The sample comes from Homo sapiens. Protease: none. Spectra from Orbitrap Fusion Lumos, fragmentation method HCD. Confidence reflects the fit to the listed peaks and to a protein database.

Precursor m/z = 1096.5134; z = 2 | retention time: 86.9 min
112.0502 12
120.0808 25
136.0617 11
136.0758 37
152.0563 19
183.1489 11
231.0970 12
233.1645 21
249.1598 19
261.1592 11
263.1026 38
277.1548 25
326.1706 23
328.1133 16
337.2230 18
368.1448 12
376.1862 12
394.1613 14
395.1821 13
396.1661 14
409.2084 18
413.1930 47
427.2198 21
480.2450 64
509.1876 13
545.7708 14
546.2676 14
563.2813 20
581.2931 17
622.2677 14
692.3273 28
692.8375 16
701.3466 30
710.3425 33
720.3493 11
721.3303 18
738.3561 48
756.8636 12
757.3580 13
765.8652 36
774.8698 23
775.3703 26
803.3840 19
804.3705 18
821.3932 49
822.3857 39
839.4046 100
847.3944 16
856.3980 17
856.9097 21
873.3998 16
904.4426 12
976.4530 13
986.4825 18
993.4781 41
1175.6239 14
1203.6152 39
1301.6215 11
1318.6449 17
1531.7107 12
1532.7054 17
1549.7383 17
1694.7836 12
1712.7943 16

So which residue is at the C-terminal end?
Serine (S)

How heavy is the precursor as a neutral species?
Take the m/z, subtract 1.00728, multiply what remains by 2, and you get 2191.012 Da.

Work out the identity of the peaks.
imm F at 120.0808 | imm Y at 136.0758 | int. TE at 231.0970 | int. LF-CO at 233.1645 | int. YL-CO at 249.1598 | int. LF at 261.1592 | int. FD at 263.1026 | int. YL at 277.1548 | int. PEV at 326.1706 | y3 at 368.1448 | int. LFD at 376.1862 | int. TEY at 394.1613 | b3-H2O at 395.1821 | b3-NH3 at 396.1661 | b3 at 413.1930 | int. PEVT at 427.2198 | int. PGPID at 480.2450 | int. DTEY at 509.1876 | b10++ at 545.7708 | b10++ 13C at 546.2676 | int. PEVTPG at 581.2931 | b5-NH3 at 622.2677 | b13-H2O++ at 701.3466 | b13++ at 710.3425 | b6-H2O at 720.3493 | b6-NH3 at 721.3303 | b6 at 738.3561 | b14-H2O++ at 765.8652 | b14++ at 774.8698 | b14++ 13C at 775.3703 | b7-H2O at 821.3932 | b7-NH3 at 822.3857 | b7 at 839.4046 | b15-H2O++ at 847.3944 | b15++ at 856.3980 | b9-NH3 at 976.4530 | b17++ at 986.4825 | b9 at 993.4781 | a11 at 1175.6239 | b11 at 1203.6152 | b12-NH3 at 1301.6215 | b12 at 1318.6449 | b14-NH3 at 1531.7107 | b14-NH3 13C at 1532.7054 | b15-NH3 at 1694.7836

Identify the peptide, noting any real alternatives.
1. QFHPEVTPGPIDTEYLFDS, 99%

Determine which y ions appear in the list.
y3.

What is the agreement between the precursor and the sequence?
Using the theoretical m/z of 1096.5128, one obtains an error of +0.6 ppm.

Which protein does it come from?
Carbamoyl-phosphate synthase [ammonia], mitochondrial (CPS1, P31327), residues 375 to 393.